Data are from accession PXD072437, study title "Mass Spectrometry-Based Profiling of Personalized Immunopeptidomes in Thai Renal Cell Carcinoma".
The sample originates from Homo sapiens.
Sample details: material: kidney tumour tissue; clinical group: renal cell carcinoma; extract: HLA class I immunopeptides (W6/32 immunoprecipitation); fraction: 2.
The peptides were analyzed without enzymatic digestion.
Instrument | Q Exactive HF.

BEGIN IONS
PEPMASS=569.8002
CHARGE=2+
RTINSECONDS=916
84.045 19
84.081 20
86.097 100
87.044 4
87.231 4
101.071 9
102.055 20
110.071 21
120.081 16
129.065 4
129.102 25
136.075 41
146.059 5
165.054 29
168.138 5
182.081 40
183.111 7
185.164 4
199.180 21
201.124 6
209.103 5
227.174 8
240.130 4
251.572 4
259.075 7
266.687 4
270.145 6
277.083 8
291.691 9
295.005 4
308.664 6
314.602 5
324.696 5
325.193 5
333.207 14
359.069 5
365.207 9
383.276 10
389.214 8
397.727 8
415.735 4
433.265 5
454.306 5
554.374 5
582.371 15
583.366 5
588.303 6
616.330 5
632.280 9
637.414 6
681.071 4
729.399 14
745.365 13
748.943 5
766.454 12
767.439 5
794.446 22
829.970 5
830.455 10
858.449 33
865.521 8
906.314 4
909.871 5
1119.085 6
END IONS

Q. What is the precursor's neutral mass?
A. (m/z − 1.00728) × 2 = 1137.586 Da.

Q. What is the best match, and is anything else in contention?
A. ILRAQM[Oxidation]EVY
Confidence: near certain, 99%

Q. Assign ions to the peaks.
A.
- imm(L/I), 86.10
- imm(Y), 136.08
- y1, 182.08
- b7, 858.45
- b7-CH4SO, 794.45
- a2, 199.18
- imm(E), 102.06
- imm(E-H2O), 84.05
- b5, 582.37
- b6, 729.40
- b3, 383.28
- a7, 830.46
- b6^2+, 365.21
- imm(Q), 101.07
- b5^2+, 291.69
- internal M[Oxidation]E, 277.08
- b2, 227.17
- internal M[Oxidation]E-H2O, 259.08
- a5, 554.37

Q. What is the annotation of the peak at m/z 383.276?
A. The peak at m/z 383.276 belongs to b3, i.e. the first 3 residues (ILR), charge 1+.

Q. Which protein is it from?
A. Optineurin (OPTN, Q96CV9), residues 463 to 471.

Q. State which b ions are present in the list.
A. b2, b3, b5, b6 and b7.